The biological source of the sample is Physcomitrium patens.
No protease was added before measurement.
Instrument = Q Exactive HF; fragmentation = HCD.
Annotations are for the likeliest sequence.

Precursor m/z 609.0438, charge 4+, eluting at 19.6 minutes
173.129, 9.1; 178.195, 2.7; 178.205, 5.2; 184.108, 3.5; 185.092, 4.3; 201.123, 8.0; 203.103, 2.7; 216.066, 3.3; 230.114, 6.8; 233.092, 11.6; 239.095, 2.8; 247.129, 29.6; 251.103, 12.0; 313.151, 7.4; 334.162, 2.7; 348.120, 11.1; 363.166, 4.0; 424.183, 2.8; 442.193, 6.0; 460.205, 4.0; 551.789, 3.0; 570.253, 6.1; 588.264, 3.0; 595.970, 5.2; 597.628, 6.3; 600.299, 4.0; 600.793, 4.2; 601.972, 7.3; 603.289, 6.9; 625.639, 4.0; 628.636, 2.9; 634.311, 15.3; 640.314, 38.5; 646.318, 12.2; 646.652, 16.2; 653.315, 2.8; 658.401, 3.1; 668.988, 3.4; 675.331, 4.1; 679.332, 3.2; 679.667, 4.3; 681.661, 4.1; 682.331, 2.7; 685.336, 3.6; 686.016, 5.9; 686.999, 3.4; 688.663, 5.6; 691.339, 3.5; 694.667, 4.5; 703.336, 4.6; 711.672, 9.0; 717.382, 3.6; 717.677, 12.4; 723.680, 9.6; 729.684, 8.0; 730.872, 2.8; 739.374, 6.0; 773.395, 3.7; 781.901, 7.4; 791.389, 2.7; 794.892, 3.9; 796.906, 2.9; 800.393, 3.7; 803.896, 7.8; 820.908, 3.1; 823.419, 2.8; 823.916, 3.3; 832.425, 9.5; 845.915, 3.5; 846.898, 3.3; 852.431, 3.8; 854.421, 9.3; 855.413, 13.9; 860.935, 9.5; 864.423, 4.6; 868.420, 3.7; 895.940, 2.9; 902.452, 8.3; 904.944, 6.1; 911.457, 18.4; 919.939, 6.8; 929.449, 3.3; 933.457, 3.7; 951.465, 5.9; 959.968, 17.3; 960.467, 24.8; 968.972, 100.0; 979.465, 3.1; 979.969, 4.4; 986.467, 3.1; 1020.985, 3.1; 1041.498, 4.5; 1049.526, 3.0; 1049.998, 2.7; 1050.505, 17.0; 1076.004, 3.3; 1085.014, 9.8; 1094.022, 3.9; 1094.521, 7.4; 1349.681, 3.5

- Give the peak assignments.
  y2 +LD 247.129
y3 +S 334.162
b3 +AGT 230.114
b5 +TE 460.205
b7 +GA 588.264
b15++ 717.382
b16++ +E 781.901
b17++ +T 832.425
b18++ +G 860.935
b19++ +T 911.457
b20++ +D 968.972
b20+++ 646.318
b21++ +Y 1050.505
b22++ +S 1094.022
b22+++ 729.684
b4-H2O 313.151
b5-H2O 442.193
b7-H2O 570.253
b16-NH3++ 773.395
b17-H2O++ 823.419
b17-NH3++ 823.916
b18-NH3++ 852.431
b19-H2O++ 902.452
b20-H2O++ 959.968
b20-NH3++ 960.467
b21-H2O++ 1041.498
b22-H2O++ 1085.014
int SL-CO 173.129
int TT-H2O 185.092
int SL 201.123
int TT 203.103
int YS-H2O 233.092
int YS 251.103
b20+++ M+1 646.652
b22++ M+1 1094.521

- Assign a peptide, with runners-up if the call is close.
  AGTTEGAPHKVKAANETGTDYSLD
Posterior probability: 99%

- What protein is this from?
  Uncharacterized protein (LOC112289049, A0A2K1JTI2), residues 92 to 115.

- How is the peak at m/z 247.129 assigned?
  m/z 247.129 = y2; the last 2 residues (LD), charge 1+.